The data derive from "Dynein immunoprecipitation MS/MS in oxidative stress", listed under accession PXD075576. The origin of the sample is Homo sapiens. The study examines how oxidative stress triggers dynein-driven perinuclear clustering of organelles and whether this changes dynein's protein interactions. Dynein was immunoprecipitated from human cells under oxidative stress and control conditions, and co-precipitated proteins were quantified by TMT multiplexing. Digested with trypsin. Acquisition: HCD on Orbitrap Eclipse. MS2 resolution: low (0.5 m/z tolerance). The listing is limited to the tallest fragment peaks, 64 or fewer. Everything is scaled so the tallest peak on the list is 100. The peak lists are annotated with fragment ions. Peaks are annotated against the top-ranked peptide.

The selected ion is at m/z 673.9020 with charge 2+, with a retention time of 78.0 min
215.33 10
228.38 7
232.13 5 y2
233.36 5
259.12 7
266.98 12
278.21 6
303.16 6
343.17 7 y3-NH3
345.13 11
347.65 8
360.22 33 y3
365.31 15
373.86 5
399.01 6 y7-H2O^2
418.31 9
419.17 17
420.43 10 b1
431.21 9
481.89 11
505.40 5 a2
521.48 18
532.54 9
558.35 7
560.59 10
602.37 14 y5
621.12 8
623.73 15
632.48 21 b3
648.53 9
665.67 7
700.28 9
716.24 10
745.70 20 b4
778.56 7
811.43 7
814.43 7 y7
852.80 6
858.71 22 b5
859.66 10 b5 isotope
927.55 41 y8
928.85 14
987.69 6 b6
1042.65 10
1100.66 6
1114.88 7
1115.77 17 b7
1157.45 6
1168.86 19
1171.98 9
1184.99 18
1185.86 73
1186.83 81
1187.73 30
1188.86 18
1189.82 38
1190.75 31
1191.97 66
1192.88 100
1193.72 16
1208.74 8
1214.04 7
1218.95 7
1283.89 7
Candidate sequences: {"[TMTpro]-DIVLLEQGR": 0.99}
PTMs: a TMTpro tag on the N-terminus
Elemental formula: C53[13C]7H104N14[15N]2O18
Theoretical neutral mass: 1345.7890 Da
Precursor error: +0.3 ppm
Matched intensity: 21%
Cleavages seen: 7 of 8
Source protein: Pyruvate dehydrogenase phosphatase regulatory subunit, mitochondrial (PDPR, Q8NCN5)
Observed mass: 1345.789 Da